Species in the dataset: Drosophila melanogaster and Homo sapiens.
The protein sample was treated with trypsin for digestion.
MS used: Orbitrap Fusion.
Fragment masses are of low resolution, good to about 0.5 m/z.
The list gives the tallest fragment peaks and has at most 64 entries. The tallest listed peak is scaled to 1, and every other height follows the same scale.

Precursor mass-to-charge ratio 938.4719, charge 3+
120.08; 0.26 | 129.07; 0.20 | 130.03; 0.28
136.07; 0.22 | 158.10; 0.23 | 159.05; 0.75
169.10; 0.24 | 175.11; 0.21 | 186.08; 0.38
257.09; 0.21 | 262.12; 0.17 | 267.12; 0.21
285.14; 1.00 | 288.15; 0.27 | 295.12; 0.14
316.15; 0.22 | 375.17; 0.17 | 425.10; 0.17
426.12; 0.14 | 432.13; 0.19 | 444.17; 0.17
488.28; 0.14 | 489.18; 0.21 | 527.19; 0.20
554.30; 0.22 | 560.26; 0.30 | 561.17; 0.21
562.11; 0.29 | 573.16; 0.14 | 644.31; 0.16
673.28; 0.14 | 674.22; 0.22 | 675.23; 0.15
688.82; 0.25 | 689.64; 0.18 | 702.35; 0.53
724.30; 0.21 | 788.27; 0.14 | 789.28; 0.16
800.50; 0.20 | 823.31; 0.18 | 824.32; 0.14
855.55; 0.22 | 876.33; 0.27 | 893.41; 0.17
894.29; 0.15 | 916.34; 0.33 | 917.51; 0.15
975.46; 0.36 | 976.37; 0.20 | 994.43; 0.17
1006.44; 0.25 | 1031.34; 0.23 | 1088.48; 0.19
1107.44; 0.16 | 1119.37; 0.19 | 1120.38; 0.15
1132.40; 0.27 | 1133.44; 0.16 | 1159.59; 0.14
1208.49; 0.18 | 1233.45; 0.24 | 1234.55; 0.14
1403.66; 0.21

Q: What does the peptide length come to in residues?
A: Length: 24 residues.

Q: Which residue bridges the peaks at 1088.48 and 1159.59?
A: The match is alanine (A): gap 71.11, residue mass 71.04.

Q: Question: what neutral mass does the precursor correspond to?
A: Mass (neutral) 2812.394 Da, computed as (m/z − 1.00728) × 3.

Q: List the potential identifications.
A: NAVFFYDTQQPVPFAIVSNIHYSR
Chance of being right: 99%

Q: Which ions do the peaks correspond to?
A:
ion	m/z
b3	285.14
y12++	702.35
b2	186.08
y8	975.46
y7	876.33
imm F	120.08
a2 or y1-NH3	158.10
imm Y	136.07
y15-H2O++	855.55
a3	257.09
y12	1403.66
y1	175.11
b6-H2O	724.30
b3-H2O	267.12
y14++	800.50
y8 isotope	976.37
y9	1088.48
b4	432.13
y3	425.10
y2	262.12
y6	789.28
y10	1159.59
y8++	488.28

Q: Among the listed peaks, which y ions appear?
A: y1, y2, y3, y6, y7, y8, y9, y10, y12 and y14.

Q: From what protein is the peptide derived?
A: FI22601p1 (Caf1-105-RA, S5MJB4, Drosophila melanogaster), residues 335 to 358; the same sequence is also encoded elsewhere (other genes: 1).

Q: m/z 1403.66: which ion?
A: m/z 1403.66: y12, the last 12 residues (PFAIVSNIHYSR), charge 1+.